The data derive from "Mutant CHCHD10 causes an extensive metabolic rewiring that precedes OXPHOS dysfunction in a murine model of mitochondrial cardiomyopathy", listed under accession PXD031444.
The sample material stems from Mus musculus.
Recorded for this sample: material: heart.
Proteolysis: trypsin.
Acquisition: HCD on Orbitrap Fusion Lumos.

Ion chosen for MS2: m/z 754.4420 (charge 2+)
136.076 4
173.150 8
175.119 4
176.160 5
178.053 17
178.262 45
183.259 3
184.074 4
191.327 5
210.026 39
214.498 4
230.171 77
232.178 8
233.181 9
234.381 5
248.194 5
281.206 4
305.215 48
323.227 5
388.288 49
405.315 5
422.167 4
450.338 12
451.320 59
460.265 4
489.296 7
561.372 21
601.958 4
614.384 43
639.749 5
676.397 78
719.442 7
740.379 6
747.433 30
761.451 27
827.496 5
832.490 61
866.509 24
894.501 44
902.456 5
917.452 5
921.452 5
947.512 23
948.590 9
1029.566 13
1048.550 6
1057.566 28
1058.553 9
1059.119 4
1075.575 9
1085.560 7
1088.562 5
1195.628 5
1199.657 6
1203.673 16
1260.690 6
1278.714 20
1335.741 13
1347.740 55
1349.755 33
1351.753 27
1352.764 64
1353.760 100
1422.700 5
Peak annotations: 676.397 [b3]; 832.490 [y4]; 451.320 [y1]; 305.215 [whole tag]; 894.501 [b5]; 614.384 [y2]; 747.433 [b4]; 1057.566 [b6]; 761.451 [y3]; 866.509 [a5]; 947.512 [y5]; 561.372 [b2]; 1029.566 [a6]; 1058.553 [y6-NH3]; 1075.575 [y6]; 719.442 [a4]; 405.315 [a1]; 136.076 [Imm-Y]
Possible identities: {"K[TMTpro]QDAFYK[TMTpro]": 0.85, "[TMTpro]-KQDAFYK[TMTpro]": 0.10}
These differ only in where the modification sits.
PTMs: a TMTpro tag on K1 and a TMTpro tag on K7; Elemental formula: C58[13C]14H112N12[15N]4O18; Calculated monoisotopic mass: 1506.8692 Da; Mass error: +0.2 ppm; Matched intensity: 42%; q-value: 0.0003; From protein: MICOS complex subunit Mic19 (Chchd3, Q9CRB9)